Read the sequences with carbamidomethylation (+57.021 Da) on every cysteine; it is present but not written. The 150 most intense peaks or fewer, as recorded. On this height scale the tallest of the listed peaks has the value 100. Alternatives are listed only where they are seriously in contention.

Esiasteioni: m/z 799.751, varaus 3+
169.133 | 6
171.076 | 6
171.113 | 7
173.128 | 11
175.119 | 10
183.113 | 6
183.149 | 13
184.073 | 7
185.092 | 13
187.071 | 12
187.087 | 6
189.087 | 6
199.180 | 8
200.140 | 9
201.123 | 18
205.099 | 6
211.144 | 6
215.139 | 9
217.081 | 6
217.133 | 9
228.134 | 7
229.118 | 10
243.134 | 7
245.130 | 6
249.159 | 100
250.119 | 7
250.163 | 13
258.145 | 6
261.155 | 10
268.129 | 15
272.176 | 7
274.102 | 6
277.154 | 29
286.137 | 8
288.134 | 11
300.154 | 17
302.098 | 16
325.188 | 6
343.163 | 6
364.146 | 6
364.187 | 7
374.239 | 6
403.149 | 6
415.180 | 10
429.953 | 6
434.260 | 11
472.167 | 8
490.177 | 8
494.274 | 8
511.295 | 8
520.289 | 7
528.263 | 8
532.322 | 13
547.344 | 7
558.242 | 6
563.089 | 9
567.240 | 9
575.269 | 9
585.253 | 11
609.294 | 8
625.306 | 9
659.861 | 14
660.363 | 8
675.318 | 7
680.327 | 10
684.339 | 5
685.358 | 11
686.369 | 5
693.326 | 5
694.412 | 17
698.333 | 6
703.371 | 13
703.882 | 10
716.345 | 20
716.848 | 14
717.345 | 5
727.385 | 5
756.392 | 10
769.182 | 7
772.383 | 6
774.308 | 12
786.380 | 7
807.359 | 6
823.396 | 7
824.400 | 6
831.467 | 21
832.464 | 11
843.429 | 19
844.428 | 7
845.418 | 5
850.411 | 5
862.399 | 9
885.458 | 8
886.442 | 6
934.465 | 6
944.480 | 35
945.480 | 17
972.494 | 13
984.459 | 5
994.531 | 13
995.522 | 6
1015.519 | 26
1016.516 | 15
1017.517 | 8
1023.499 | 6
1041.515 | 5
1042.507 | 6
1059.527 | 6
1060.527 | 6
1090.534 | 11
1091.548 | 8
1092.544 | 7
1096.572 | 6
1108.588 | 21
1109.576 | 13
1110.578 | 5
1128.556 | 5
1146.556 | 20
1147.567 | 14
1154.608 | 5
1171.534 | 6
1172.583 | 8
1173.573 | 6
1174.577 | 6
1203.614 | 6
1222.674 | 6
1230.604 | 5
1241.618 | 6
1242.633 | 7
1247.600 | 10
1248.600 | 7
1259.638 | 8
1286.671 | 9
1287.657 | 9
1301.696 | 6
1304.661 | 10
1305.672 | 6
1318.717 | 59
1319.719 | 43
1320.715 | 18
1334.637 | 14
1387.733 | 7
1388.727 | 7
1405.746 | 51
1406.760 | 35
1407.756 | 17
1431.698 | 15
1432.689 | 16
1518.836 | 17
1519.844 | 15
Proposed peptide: YLSTDGELLSPINYHFLSSLK, 99%
Mods: none | Formula: C111H169N25O34 | Intensity explained: 37% | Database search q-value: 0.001 | Stretches of unproven order: Y1-L2, T4-L8, P11-I12, S18-K21
Annotated peaks: y(4) at 434.260; y(5) at 547.344; y(6) at 694.412; y(7) at 831.467; y(8) at 994.531; y(9) at 1108.588; y(11) at 1318.717; y(11)²⁺ at 659.861; y(12) at 1405.746; y(12)²⁺ at 703.371; y(13) at 1518.836; b(2) at 277.154; b(3) at 364.187; y(11)-NH3 at 1301.696; y(12)-H2O at 1387.733; y(12)-NH3 at 1388.727; a(2) at 249.159; int(TDG) at 274.102; int(GEL) at 300.154; int(DGE) at 302.098; int(PIN) at 325.188; int(DGEL) at 415.180; int(PINYH) at 625.306; a(2) isotope at 250.163; y(11)²⁺ isotope at 660.363; y(7) isotope at 832.464; y(11) isotope at 1319.719; y(11) 2nd isotope at 1320.715; y(12) isotope at 1406.760; y(12) 2nd isotope at 1407.756; y(13) isotope at 1519.844

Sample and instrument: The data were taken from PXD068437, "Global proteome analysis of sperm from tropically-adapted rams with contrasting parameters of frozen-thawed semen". Sample species: Ovis aries. Sample details: strain: hair sheep. The proteins underwent trypsin digestion. MS/MS acquired on Q Exactive Plus.